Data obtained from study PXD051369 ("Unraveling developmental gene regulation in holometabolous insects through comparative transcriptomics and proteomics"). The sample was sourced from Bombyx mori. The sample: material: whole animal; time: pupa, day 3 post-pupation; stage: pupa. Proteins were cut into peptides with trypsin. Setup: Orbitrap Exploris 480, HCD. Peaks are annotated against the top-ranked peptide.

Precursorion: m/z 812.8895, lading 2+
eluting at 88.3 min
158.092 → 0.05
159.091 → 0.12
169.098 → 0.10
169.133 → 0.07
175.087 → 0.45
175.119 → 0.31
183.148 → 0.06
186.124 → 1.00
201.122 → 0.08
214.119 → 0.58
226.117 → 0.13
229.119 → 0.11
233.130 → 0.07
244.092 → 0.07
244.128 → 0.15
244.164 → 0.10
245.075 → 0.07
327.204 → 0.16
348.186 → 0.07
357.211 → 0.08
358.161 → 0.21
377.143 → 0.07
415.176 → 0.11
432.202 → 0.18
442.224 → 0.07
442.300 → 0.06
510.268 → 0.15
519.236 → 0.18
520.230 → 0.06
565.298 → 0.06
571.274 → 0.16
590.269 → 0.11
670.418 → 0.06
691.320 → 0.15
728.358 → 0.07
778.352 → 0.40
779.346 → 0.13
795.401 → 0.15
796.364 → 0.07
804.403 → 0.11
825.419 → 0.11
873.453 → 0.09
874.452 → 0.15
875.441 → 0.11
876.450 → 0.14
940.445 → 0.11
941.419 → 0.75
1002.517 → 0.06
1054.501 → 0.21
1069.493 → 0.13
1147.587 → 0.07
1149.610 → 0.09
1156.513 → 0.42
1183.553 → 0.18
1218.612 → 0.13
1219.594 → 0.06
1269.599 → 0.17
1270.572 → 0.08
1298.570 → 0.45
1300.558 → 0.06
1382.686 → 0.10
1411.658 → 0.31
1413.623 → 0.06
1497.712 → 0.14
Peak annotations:
* 175.119 = y1+ +R
* 432.202 = y3+ +PC[Carbamidomethyl]
* 519.236 = y4+ +S
* 590.269 = y5+ +A
* 691.320 = y6+ +T
* 778.352 = y7+ +S
* 941.419 = y8+ +Y
* 1054.501 = y9+ +I
* 1183.553 = y10+ +E
* 1298.570 = y11+ +D
* 1411.658 = y12+ +I
* 214.119 = b2+ +NV
* 327.204 = b3+ +I
* 442.224 = b4+ +D
* 571.274 = b5+ +E
* 158.092 = y1-NH3+
* 415.176 = y3-NH3+
* 186.124 = a2+
* 201.122 = internal ID-CO
* 229.119 = internal ID
* 245.075 = internal DE
* 358.161 = internal IDE
Candidate: NVIDEIYSTASPC[Carbamidomethyl]R
Assignment confidence: 0.99
Alternative assignments: nothing close
Chemical formula: C68H109N19O25S
Error: +5.0 ppm
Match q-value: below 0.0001
Species: Bombyx mori
Observed mass: 1623.764 Da
Stretches of unproven order: N1-V2, P12-C13